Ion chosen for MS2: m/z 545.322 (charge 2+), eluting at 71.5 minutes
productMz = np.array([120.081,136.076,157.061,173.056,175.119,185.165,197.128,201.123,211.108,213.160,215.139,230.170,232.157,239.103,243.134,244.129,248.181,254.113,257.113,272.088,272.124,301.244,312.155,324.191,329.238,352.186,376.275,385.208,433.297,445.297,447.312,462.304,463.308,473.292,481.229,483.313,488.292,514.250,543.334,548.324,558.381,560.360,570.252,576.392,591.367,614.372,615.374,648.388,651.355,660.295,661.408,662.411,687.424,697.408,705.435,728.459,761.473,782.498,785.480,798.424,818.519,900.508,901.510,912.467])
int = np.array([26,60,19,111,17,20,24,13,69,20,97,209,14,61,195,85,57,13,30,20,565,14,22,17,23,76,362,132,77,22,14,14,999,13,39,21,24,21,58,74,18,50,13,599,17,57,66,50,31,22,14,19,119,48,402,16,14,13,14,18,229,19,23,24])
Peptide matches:
1. [+42.0106]-TQLEISK[+229.1629]	99%
PTMs: acetylation on the N-terminus and a TMT 6/10/11-plex tag on K7; Formula: C45[13C]4H85N10[15N]O16; Bond coverage: 5 of 6
Ions assigned: 463.308 [y2], 576.392 [y3], 272.124 [b2], 705.435 [y4], 376.275 [y1], 818.519 [y5], 230.170 [intact tag], 243.134 [internal LE], 385.208 [b3], 687.424 [y4-H2O], 215.139 [internal LE-CO], 244.129 [a2], 445.297 [y2-H2O], 514.250 [b4], 558.381 [y3-H2O], 201.123 [internal IS], 254.113 [b2-H2O]

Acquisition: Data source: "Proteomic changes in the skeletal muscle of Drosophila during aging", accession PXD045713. The specimen is from Drosophila melanogaster. Sample details: run type: fraction series; strain: w1118; material: thorax (skeletal muscle), male; mixed conditions: age 1 week and 8 weeks; fraction: 13. Protease for the digest: trypsin. The instrument in this experiment was Orbitrap Fusion; ions were fragmented by HCD.